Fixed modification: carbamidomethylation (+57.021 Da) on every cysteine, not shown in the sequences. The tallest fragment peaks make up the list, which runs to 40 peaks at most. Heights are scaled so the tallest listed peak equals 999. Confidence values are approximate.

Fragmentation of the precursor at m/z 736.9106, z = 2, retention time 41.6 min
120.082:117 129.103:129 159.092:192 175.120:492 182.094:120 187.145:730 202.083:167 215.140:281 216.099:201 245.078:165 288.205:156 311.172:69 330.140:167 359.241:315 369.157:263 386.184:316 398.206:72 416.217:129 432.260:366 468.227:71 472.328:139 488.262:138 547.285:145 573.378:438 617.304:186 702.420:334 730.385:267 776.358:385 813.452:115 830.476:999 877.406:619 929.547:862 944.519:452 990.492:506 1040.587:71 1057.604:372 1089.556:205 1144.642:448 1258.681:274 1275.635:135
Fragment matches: 830.476 = y7+; 929.547 = y8+; 187.145 = a2+; 175.120 = y1+; 1144.642 = y10+; 573.378 = y5+; 1057.604 = y9+; 702.420 = y6+; 359.241 = y3+; 215.140 = b2+; 1258.681 = y11+; 216.099 = int(SQ); 202.083 = int(NS); 330.140 = int(NSQ); 288.205 = y2+; 472.328 = y4+; 416.217 = b4+; 813.452 = y7-NH3+; 398.206 = b4-H2O+; 1040.587 = y9-NH3+; 311.172 = b3-H2O+
Candidate: TLNSQVQQ[Deamidated]TIALR
Confidence: near certain, 98%
Modified residues: deamidation on Q8 | Theoretical neutral mass: 1471.7995 Da | Matched intensity: 59% | Bond coverage: 11 of 12 | Protein's organism: Homo sapiens | Precursor neutral mass: 1471.807 Da | Order not shown by the fragments: T1-L2

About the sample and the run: Source species: Homo sapiens. The experiment used HCD for fragmentation.